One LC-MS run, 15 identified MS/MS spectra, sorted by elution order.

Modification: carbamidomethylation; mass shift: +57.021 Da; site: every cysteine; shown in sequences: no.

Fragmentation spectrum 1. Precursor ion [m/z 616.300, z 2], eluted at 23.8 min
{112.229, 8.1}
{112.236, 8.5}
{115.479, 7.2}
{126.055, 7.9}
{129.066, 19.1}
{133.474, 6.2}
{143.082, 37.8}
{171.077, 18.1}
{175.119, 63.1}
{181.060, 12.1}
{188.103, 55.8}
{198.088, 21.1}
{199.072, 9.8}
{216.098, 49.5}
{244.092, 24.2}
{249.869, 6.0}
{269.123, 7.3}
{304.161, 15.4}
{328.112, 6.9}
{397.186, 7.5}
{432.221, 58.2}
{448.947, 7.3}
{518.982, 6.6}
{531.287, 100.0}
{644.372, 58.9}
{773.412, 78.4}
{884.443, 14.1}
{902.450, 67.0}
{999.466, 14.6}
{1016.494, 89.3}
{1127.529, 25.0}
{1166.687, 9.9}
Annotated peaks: y4 = 531.29; y8 = 1016.49; y6 = 773.41; y7 = 902.45; y1 = 175.12; y5 = 644.37; y3 = 432.22; a2 = 188.10; b2 = 216.10; internal-NE = 244.09; b2-H2O = 198.09; y2 = 304.16; y8-NH3 = 999.47; y7-H2O = 884.44; b2-NH3 = 199.07
Call: NTNEELVQER
ID confidence: 99%

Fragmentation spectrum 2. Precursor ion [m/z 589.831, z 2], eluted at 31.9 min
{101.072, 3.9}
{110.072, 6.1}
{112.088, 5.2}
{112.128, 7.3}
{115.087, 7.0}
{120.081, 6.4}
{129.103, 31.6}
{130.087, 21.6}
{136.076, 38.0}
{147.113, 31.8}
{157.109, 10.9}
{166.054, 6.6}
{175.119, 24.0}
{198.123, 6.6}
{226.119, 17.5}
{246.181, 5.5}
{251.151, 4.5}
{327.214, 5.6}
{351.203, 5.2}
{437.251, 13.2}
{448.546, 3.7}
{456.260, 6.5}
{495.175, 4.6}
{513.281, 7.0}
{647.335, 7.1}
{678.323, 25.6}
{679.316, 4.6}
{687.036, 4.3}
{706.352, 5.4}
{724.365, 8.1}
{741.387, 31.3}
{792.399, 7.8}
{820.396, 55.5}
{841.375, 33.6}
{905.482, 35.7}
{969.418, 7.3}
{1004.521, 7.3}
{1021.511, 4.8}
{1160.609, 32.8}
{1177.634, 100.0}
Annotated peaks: b7 = 820.40; Y immonium = 136.08; y1 = 147.11; y1-H2O = 129.10; y1-NH3 = 130.09; a7 = 792.40; b4 = 456.26; b3 = 327.21; y2 = 246.18; b6 = 706.35; R-NH3 immonium = 112.09
Call: RGIEYSNIVK
ID confidence: 99%

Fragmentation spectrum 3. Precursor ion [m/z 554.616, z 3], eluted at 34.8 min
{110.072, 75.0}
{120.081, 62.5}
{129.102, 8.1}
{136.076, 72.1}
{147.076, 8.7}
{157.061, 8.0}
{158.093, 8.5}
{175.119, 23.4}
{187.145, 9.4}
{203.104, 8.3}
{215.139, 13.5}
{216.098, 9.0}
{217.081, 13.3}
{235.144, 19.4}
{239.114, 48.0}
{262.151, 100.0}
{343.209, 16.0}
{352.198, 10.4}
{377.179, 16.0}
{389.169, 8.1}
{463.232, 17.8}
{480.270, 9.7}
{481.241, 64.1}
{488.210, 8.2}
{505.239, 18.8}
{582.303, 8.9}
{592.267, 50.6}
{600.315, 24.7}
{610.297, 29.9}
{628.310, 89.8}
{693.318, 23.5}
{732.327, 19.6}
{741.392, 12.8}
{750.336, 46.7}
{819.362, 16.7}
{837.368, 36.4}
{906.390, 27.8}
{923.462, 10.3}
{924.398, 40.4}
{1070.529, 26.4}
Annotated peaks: H immonium = 110.07; Y immonium = 136.08; F immonium = 120.08; y9 = 1070.53; y1 = 175.12; a2 = 235.14; y3 = 343.21; y8 = 923.46; y4 = 480.27; y1-NH3 = 158.09
Call: VYSEIFGEEKHPAR
ID confidence: 90%
Apparently also in the isolation window: HTIEFLSSGTSQDSR (3+, m/z 555.60): b2 = 239.11; y2 = 262.15; b3 = 352.20; y3 = 377.18; b4 = 481.24; y4 = 505.24; y5 = 592.27; b5 = 628.31; y6 = 693.32; b6 = 741.39; y7 = 750.34; y8 = 837.37; y9 = 924.40

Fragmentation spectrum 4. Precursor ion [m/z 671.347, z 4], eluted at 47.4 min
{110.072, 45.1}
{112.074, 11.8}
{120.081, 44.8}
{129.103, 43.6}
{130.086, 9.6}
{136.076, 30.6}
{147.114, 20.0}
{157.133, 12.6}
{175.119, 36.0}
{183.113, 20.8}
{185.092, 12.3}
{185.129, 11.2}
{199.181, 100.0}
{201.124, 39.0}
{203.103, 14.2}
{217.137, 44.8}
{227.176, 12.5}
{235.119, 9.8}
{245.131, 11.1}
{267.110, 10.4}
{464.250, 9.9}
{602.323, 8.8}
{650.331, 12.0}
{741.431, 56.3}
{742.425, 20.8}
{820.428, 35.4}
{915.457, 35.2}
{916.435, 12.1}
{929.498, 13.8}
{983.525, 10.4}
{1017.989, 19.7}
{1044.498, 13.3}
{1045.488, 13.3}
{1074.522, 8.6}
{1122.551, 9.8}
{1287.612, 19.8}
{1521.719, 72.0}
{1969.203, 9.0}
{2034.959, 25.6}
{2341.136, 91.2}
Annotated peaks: a2 = 199.18; y20 = 2341.14; y13 = 1521.72; H immonium = 110.07; F immonium = 120.08; y1 = 175.12; y8 = 915.46; y11 = 1287.61; y9 = 1044.50; b2 = 227.18; internal-PH = 235.12; y19++ = 1122.55; y5 = 602.32
Call: LIDPPLHEFVPHDKEGQQNLAER
ID confidence: 90%

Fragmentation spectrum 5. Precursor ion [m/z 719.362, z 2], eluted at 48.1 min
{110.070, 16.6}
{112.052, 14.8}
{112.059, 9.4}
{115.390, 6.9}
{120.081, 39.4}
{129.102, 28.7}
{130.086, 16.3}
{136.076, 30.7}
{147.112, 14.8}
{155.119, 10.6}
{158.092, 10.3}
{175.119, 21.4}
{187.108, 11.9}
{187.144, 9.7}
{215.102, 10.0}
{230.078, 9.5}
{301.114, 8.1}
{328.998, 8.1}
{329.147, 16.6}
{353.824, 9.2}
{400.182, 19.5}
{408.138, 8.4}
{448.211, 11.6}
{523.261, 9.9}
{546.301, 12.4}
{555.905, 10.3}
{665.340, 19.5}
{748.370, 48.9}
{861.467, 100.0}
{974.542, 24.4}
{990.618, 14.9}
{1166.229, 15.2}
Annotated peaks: y8-CH4SO = 748.37; F immonium = 120.08; y10-CH4SO = 974.54; y1 = 175.12; b4 = 400.18; y7 = 665.34; b3 = 329.15; a2 = 187.11; y1-NH3 = 158.09; b2 = 215.10; y5 = 523.26; internal-DNA = 301.11
Call: VDNAIIM[Oxidation]AAGFGSR
ID confidence: 90%

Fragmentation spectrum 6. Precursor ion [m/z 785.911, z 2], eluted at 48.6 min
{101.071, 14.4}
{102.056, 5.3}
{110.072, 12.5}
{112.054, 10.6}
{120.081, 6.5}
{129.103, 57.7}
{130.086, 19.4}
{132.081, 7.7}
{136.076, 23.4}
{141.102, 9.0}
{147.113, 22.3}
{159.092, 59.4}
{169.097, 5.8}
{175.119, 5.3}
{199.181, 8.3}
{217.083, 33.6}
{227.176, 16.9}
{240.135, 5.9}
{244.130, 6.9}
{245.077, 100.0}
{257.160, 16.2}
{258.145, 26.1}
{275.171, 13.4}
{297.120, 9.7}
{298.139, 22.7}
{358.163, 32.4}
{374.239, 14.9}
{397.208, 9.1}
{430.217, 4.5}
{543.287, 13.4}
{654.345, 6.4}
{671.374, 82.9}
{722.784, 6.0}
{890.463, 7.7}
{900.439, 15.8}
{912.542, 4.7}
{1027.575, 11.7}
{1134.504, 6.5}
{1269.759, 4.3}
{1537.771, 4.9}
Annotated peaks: b2 = 245.08; y6 = 671.37; W immonium = 159.09; y1-H2O = 129.10; a2 = 217.08; b3 = 358.16; y2-NH3 = 258.15; internal-PAE = 298.14; y1 = 147.11; y1-NH3 = 130.09; y2-H2O = 257.16; b7 = 900.44; y3 = 374.24; Q immonium = 101.07; internal-IWDK = 543.29; y2 = 275.17; y9 = 1027.58; internal-PAEV = 397.21; internal-PA-CO = 141.10; internal-DK = 244.13; y6-NH3 = 654.35; internal-PA = 169.10; E immonium = 102.06; y8 = 912.54
Call: DEIWDKIPAEVQK
ID confidence: 99%

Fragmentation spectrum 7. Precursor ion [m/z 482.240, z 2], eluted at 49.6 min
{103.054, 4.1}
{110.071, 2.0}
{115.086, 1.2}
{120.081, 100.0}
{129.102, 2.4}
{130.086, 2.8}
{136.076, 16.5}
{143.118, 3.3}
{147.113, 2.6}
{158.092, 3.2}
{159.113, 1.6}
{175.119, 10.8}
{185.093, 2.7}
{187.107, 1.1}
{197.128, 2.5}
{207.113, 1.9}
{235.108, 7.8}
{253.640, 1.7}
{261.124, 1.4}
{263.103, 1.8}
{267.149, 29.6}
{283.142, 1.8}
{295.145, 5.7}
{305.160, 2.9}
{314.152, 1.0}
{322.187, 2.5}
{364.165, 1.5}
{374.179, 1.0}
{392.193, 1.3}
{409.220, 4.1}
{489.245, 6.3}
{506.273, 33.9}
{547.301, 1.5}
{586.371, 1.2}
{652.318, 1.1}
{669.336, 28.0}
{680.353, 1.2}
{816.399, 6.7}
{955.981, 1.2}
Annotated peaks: F immonium = 120.08; y4 = 506.27; a2 = 267.15; y5 = 669.34; Y immonium = 136.08; y1 = 175.12; internal-SF = 235.11; y6 = 816.40; y4-NH3 = 489.25; b2 = 295.15; y3 = 409.22; y1-NH3 = 158.09; y2-NH3 = 305.16; internal-PS = 185.09; y2 = 322.19; internal-SF-CO = 207.11; y4++ = 253.64; internal-YP = 261.12; y3-NH3 = 392.19
Call: FFYPSFR
ID confidence: 99%

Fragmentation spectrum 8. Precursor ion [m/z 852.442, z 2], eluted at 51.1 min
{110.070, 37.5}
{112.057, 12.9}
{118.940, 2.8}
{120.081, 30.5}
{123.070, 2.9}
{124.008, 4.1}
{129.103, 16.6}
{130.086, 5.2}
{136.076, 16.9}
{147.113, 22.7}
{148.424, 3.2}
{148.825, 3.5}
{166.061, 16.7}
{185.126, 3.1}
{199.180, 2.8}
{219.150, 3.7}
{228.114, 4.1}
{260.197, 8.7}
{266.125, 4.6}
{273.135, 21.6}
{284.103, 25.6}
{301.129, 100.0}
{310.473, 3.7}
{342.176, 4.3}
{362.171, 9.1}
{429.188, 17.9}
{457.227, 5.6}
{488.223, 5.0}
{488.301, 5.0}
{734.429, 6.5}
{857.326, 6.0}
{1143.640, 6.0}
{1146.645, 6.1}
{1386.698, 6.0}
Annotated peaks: b2 = 301.13; H immonium = 110.07; F immonium = 120.08; y1 = 147.11; a2 = 273.14; b3 = 429.19; Y immonium = 136.08; y1-H2O = 129.10; internal-FVD = 362.17; y2 = 260.20; y11 = 1146.65; y1-NH3 = 130.09; internal-HQ = 266.13; internal-NGGI = 342.18
Call: YHQEANGGIFVDIIK
ID confidence: 90%

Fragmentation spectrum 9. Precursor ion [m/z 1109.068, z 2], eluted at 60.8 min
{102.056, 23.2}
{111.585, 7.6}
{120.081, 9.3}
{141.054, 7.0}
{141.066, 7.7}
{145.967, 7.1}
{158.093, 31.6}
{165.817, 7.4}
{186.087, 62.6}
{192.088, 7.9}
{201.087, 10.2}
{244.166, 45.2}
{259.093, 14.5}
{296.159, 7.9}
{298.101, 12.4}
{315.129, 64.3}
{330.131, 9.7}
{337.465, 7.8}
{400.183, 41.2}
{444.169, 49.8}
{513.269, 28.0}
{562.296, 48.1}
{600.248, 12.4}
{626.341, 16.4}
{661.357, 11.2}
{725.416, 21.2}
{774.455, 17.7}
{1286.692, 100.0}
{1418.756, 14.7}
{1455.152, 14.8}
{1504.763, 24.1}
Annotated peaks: y12 = 1286.69; b3 = 315.13; b2 = 186.09; b4 = 444.17; y5 = 562.30; y2 = 244.17; internal-PSSQ = 400.18; a2 = 158.09; y14 = 1504.76; E immonium = 102.06; y7 = 774.46; internal-EE = 259.09; b3-NH3 = 298.10; y6 = 661.36; internal-AE = 201.09; internal-AEE = 330.13; F immonium = 120.08
Call: NAEEVGLSMPSSQIIVFGNPK
ID confidence: 90%

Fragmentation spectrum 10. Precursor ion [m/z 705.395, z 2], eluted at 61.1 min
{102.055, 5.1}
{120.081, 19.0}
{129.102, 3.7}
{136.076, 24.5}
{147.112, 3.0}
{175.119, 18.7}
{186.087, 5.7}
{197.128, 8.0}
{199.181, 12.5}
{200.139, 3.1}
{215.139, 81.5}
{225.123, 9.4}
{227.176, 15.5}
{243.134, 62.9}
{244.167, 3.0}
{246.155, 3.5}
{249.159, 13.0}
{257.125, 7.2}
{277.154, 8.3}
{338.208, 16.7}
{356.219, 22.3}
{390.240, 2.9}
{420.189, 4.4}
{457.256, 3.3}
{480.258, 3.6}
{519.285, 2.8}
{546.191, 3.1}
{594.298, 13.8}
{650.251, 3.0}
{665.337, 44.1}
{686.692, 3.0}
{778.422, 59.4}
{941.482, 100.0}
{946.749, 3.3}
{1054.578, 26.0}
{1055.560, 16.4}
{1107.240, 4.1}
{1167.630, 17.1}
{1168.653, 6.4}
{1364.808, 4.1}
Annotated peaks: y8 = 941.48; a2 = 215.14; b2 = 243.13; y7 = 778.42; y6 = 665.34; y9 = 1054.58; Y immonium = 136.08; b3 = 356.22; y1 = 175.12; b3-H2O = 338.21; internal-IL = 227.18; y5 = 594.30; internal-LY-CO = 249.16; internal-IL-CO = 199.18; b2-H2O = 225.12; internal-LY = 277.15; internal-ANA = 257.13; internal-AN = 186.09; a1 = 102.06; internal-ANAY = 420.19; y4 = 480.26; y2 = 246.16; internal-LLY = 390.24
Call: EILLYIANAYAR
ID confidence: 99%

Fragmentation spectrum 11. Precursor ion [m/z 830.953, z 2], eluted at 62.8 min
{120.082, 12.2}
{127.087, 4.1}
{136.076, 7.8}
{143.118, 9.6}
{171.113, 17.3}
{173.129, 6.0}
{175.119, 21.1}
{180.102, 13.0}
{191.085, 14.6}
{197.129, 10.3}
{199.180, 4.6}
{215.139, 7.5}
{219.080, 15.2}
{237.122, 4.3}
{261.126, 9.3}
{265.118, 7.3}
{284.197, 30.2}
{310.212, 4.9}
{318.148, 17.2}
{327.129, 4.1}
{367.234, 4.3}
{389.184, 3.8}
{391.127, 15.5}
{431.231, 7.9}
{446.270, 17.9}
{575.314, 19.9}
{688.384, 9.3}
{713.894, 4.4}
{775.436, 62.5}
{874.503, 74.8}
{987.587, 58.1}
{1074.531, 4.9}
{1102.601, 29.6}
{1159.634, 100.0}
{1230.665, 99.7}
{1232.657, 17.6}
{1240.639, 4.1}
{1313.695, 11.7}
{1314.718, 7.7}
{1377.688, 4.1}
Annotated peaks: y11 = 1159.63; y12 = 1230.67; y8 = 874.50; y7 = 775.44; y9 = 987.59; b3 = 284.20; y10 = 1102.60; y1 = 175.12; y5 = 575.31; y4 = 446.27; b2 = 171.11; internal-GIM[Oxidation] = 318.15; internal-M[Oxidation]AGD = 391.13; internal-M[Oxidation]A = 219.08; internal-M[Oxidation]A-CO = 191.09; a2 = 143.12; internal-IM[Oxidation] = 261.13; b4 = 431.23; b4-CH4SO = 367.23; y13 = 1377.69; internal-GIM[Oxidation]A = 389.18
Call: LGIM[Oxidation]AGDIVSIESLAR
ID confidence: 99%

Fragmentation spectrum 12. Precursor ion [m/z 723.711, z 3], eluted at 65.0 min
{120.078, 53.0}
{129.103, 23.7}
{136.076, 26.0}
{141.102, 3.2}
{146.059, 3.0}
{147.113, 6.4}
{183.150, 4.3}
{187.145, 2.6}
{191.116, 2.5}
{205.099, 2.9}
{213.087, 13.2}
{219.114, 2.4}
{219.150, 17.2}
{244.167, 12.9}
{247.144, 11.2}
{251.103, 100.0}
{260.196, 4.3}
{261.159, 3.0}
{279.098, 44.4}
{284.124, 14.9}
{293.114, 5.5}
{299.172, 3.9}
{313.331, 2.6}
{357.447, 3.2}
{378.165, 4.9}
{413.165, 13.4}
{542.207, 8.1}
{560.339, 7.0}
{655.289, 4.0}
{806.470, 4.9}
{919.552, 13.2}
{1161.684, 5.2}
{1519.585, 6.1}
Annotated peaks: a2 = 251.10; F immonium = 120.08; b2 = 279.10; Y immonium = 136.08; y1-H2O = 129.10; internal-VF-CO = 219.15; internal-APD = 284.12; internal-PDAE = 413.17; internal-PD = 213.09; y8 = 919.55; y2 = 244.17; internal-VF = 247.14; internal-PDAEE = 542.21; y5 = 560.34; y1 = 147.11; y10 = 1161.68; y7 = 806.47; b3 = 378.17; internal-PDAEEI = 655.29; internal-LF = 261.16; internal-FA-CO = 191.12; internal-FA = 219.11
Call: DYVFAPDAEEILFVSTKPK
ID confidence: 90%

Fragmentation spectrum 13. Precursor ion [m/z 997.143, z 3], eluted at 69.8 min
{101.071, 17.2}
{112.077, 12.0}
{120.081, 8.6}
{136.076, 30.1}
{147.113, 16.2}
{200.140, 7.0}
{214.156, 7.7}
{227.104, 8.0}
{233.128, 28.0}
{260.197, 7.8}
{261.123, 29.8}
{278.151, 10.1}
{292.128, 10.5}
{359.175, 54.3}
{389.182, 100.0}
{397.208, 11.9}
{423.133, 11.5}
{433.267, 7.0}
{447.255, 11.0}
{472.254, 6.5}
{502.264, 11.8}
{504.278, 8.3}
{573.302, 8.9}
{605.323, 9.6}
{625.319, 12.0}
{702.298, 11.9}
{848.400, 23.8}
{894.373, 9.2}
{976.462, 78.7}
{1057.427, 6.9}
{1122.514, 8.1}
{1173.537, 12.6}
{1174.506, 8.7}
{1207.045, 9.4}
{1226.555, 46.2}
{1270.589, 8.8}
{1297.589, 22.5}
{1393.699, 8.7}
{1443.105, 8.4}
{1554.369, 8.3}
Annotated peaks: y10 = 976.46; b3 = 359.18; y12 = 1226.56; Y immonium = 136.08; internal-PY = 261.12; internal-PY-CO = 233.13; y8 = 848.40; y13 = 1297.59; Q immonium = 101.07; y1 = 147.11; b10-H2O = 1173.54; internal-IPYQ = 502.26; internal-CFD = 423.13; y4 = 447.26; internal-YQ = 292.13; y6 = 605.32; b7 = 894.37; internal-PYQIA = 573.30; b11-H2O = 1270.59; b10-NH3 = 1174.51; F immonium = 120.08; y5 = 504.28; y11-NH3 = 1122.51; y2-H2O = 200.14; b4 = 472.25
Call: LMNICFDPSIPYQIASYGADQTGTQAK
ID confidence: 90%

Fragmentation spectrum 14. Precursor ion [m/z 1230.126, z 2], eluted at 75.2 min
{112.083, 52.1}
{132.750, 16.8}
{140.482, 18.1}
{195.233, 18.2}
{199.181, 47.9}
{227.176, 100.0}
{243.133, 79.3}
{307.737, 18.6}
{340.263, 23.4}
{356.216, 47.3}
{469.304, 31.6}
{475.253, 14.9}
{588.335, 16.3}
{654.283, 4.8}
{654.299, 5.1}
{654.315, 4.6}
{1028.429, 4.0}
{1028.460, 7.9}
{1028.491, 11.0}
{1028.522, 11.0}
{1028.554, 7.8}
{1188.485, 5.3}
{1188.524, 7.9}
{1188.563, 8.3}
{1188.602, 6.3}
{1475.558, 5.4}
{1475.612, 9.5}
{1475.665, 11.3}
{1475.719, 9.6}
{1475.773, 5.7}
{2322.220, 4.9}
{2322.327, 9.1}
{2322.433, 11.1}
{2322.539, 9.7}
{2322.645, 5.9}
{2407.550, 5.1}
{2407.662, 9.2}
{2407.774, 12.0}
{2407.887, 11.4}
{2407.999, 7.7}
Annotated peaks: b2 = 227.18; a2 = 199.18; internal-ILE = 356.22; b4 = 469.30; b3 = 340.26; y6 = 588.34; y5 = 475.25; y10 = 1028.52; y14 = 1475.72; y11 = 1188.56
Call: LILEIWTDSTVCPEDVLGEAAK
ID confidence: 90%

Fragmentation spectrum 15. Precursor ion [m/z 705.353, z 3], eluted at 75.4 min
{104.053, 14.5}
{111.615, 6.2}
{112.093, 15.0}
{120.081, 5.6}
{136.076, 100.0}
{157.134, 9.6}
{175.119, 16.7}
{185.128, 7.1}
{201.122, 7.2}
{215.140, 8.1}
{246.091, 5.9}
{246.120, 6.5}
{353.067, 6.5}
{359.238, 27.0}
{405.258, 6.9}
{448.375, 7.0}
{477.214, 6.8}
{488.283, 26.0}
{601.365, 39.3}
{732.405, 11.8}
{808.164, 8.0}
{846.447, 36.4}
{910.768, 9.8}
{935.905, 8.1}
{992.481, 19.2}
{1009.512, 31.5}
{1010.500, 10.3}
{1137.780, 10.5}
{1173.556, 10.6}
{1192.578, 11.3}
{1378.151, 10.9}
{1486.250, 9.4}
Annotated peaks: Y immonium = 136.08; y5 = 601.37; y7 = 846.45; y8 = 1009.51; y3 = 359.24; y4 = 488.28; y8-NH3 = 992.48; y1 = 175.12; M immonium = 104.05; y6 = 732.41; a2 = 157.13; b2 = 185.13; internal-NM = 246.09
Call: LAYDINMNGLYNMLEIAR
ID confidence: 90%

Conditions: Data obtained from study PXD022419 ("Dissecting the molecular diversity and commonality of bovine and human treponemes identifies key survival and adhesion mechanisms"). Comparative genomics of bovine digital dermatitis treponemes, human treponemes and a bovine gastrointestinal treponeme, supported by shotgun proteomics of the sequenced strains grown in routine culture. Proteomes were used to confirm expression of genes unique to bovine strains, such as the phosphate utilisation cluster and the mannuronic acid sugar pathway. Sample conditions: organism: Treponema pedis; material: cell pellet. Proteolysis was carried out with trypsin. Spectra were acquired on Q Exactive.